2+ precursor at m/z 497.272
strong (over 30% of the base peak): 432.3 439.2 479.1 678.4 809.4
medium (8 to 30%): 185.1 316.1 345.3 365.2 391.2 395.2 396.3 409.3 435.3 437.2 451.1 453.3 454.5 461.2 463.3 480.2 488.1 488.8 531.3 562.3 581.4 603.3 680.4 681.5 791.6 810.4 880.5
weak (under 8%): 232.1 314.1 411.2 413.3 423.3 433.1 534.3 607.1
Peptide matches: {"SDIFVSLGR": 0.99}
Modifications: none
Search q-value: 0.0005
Neutral mass: 992.529 Da
Order not shown by the fragments: S1-D2, G8-R9
Labelled peaks: 185.1 is b2-H2O, 232.1 is y2, 316.1 is b3, 345.3 is y3, 432.3 is y4, 433.1 is y4 M+1, 435.3 is a4, 463.3 is b4, 488.1 is p-H2O++, 531.3 is y5, 534.3 is a5, 562.3 is b5, 678.4 is y6, 791.6 is y7

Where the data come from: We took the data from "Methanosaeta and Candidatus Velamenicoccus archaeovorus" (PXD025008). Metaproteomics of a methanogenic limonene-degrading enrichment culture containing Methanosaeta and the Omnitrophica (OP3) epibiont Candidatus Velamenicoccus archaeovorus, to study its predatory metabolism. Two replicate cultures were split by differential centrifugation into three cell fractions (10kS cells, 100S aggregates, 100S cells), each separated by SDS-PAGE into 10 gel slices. Sample conditions: run type: fraction series; organism: Methanosaeta and Candidatus Velamenicoccus archaeovorus (enrichment culture); material: cells; medium: methanogenic medium with limonene as carbon source; fraction: gel slice 02. Digestion protease: trypsin. For these measurements the instrument was LTQ Orbitrap Velos and fragmentation was done by CID. Expect fragment mass errors of up to 0.5 m/z.